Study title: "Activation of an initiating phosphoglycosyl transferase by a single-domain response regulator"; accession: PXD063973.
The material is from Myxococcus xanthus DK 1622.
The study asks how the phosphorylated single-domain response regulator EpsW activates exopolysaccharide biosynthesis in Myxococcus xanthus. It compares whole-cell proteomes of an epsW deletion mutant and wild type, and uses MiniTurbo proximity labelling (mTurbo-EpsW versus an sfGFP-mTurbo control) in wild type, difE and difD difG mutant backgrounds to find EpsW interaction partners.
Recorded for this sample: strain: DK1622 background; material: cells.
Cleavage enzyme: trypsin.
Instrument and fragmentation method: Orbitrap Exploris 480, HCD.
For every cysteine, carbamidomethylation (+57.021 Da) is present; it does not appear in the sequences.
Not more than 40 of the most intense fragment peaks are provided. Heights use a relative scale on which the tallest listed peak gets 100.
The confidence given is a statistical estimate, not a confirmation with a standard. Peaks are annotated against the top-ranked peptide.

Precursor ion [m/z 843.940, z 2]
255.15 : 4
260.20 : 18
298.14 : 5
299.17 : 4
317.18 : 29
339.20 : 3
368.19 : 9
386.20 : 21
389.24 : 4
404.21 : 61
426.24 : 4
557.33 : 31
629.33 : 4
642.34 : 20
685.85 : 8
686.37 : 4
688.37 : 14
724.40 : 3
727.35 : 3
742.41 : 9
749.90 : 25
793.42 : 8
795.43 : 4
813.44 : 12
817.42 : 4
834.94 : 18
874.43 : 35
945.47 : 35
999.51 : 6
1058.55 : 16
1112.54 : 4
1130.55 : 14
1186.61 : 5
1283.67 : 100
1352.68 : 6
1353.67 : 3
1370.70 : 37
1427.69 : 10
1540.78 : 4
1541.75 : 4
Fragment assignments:
y12 1283.67
b4 404.21
y13 1370.70
y8 874.43
y9 945.47
y5 557.33
b3 317.18
y14++ 749.90
b4-H2O 386.20
y12++ 642.34
y2 260.20
prec-H2O++ 834.94
y10 1058.55
y6 688.37
b11 1130.55
b8 813.44
b14 1427.69
b7 742.41
y15++ 793.42
y13++ 685.85
b10 999.51
y13-H2O 1352.68
y11 1186.61
internal PAE 298.14
y7 817.42
b15 1540.78
y3 389.24
b3-H2O 299.17
b8-H2O 795.43
b6 629.33
internal SPQL 426.24
b11-H2O 1112.54
b7-H2O 724.40
y13-NH3 1353.67
internal PQL 339.20
Top hit: TSKSPQLAGEMPAELK, probability 0.99
Chemical formula: C72H123N19O25S
Theoretical neutral mass: 1685.8658 Da
Matched intensity: 96%
Backbone bonds with an ion: 14 of 15
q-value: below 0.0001
Protein: Phosphoribosyl transferase domain protein (MXAN_1075, Q1DDD8)
Residues: 151-166
Organism: Myxococcus xanthus